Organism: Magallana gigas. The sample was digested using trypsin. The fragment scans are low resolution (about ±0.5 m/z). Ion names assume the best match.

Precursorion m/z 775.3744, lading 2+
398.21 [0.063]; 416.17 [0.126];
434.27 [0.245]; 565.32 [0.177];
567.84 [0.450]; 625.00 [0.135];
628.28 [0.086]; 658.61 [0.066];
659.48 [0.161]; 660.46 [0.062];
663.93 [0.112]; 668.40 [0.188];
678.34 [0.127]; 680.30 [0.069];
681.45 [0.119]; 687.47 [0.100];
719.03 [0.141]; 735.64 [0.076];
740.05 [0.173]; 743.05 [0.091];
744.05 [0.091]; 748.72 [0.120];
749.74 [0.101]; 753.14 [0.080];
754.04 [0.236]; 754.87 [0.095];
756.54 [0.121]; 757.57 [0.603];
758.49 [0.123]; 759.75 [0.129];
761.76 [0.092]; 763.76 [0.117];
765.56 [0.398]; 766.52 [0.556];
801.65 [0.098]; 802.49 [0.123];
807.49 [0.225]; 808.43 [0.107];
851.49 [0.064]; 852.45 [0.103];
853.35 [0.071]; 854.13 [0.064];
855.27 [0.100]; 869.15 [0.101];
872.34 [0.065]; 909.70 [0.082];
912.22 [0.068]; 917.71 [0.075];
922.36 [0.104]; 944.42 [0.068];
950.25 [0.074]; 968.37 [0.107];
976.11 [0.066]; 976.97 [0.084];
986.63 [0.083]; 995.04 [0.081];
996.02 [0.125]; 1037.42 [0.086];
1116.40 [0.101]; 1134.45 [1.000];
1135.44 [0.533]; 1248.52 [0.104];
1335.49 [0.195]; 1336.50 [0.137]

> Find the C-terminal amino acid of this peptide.
That is lysine (K).

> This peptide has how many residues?
Residues: 14.

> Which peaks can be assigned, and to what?
- 398.21: b4-H2O
- 416.17: b4
- 434.27: y4
- 565.32: y5
- 567.84: y10^2
- 625.00: y11^2
- 628.28: b6
- 668.40: y12^2
- 678.34: y6
- 719.03: y13^2
- 766.52: p-H2O^2
- 807.49: y7
- 808.43: y7 M+1
- 855.27: b8-NH3
- 872.34: b8
- 922.36: y8
- 968.37: b9-NH3
- 1037.42: y9
- 1116.40: b10
- 1134.45: y10
- 1135.44: y10 M+1
- 1248.52: y11
- 1335.49: y12
- 1336.50: y12 M+1

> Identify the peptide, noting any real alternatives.
LTSNPDDELMSLSK [near certain]

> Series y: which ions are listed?
y4, y5, y6, y7, y8, y9, y10, y11, y12 and y13.

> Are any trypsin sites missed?
Zero.